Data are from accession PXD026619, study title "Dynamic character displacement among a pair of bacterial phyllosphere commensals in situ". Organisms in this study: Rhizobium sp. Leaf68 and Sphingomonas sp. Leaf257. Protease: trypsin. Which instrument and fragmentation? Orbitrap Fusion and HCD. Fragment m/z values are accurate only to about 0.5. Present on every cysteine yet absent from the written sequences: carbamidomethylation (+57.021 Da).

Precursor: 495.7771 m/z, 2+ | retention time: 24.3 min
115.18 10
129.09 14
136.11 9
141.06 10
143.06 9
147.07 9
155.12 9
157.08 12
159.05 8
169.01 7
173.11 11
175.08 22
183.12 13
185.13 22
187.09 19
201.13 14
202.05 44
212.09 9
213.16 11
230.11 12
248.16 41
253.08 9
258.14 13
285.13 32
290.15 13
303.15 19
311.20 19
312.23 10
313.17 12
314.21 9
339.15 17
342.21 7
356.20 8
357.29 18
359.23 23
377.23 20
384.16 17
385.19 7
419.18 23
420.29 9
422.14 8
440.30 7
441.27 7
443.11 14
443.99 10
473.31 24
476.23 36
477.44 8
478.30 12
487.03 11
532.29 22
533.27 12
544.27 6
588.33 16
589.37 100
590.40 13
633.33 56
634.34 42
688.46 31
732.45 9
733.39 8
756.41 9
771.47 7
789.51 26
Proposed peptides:
* SNTVIVETK	99%
Mods: none | Theoretical neutral mass: 989.5393 Da | Mass error: +0.3 ppm | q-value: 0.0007 | Residues whose order the peaks leave open: S1-N2
Annotation: 147.07 y1, 248.16 y2, 377.23 y3, 476.23 y4, 589.37 y5, 688.46 y6, 789.51 y7, 202.05 b2, 303.15 b3, 129.09 y1-H2O, 359.23 y3-H2O, 771.47 y7-H2O, 185.13 b2-NH3, 285.13 b3-H2O, 384.16 b4-H2O, 487.03 precursor-H2O²⁺, 590.40 y5+i